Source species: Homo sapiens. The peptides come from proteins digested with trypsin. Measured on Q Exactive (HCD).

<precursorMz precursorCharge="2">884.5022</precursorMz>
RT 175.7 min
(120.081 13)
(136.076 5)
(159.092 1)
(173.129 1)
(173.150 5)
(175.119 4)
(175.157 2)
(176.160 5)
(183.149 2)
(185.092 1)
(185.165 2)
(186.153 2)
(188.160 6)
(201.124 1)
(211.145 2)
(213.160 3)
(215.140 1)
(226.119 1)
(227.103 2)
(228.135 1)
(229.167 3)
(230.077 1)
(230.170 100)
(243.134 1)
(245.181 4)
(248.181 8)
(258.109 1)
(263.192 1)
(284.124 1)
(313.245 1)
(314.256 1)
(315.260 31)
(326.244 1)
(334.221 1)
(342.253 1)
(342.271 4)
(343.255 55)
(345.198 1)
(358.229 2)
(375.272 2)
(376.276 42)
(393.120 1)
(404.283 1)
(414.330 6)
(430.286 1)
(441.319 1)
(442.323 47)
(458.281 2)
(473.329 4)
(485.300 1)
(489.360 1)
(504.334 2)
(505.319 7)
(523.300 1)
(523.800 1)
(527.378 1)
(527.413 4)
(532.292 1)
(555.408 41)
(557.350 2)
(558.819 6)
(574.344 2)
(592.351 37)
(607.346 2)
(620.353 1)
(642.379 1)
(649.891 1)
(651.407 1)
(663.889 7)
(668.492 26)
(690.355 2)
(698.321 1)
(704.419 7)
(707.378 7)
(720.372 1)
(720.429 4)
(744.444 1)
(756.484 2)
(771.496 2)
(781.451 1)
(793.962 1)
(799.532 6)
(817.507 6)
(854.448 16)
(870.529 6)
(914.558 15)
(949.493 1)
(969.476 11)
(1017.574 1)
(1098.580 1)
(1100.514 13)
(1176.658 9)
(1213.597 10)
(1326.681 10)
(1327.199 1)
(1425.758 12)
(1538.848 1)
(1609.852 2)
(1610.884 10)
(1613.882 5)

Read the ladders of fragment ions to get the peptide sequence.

Precursor m/z = 884.5022, charge = 2+, neutral mass = 1766.990 Da.

Starting from water plus a proton (19.018), the y series reads from the C-terminus:
y1 376.276: +357.258 = K(+229.16)
y2 505.319: +129.043 = E
y3 592.351: +87.032 = S
y4 707.378: +115.027 = D
y5 854.448: +147.070 = F
y6 969.476: +115.028 = D
y7 1100.514: +131.038 = M
y8 1213.597: +113.083 = L/I
y9 1326.681: +113.084 = L/I
y10 1425.758: +99.077 = V
What is left from the last y ion to MH+: 342.24 = L/I with the terminal +229.16

b ladder, starting at 1.007 for a proton, read from the N-terminus:
b1 343.255: +342.248 = L/I with the terminal +229.16
b2 442.323: +99.068 = V
b3 555.408: +113.085 = L/I
b4 668.492: +113.084 = L/I
b5 799.532: +131.040 = M
b6 914.558: +115.026 = D
b8 1176.658: +262.100 = a gap that may be D + F, or M + M (this step gives no order)
The last b ion falls 573.33 short of MH+ minus water, which corresponds to an unresolved gap

Record: peptide (tmt)-IVLLMDFDSEK(tmt), matched; mass 1766.989 Da, calculated. These steps cannot tell L from I.

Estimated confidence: 99%
Fragment ions: 230.170: whole tag; 343.255: b1; 442.323: b2; 376.276: y1; 555.408: b3; 592.351: y3; 315.260: a1; 668.492: b4; 854.448: y5; 914.558: b6; 1100.514: y7; 120.081: Imm-F; 1425.758: y10; 969.476: y6; 1213.597: y8; 1326.681: y9; 1176.658: b8; 505.319: y2; 707.378: y4; 799.532: b5; 414.330: a2; 527.413: a3; 213.160: internal VL; 574.344: y3-H2O; 185.165: internal VL-CO; 690.355: y4-NH3; 326.244: internal VLL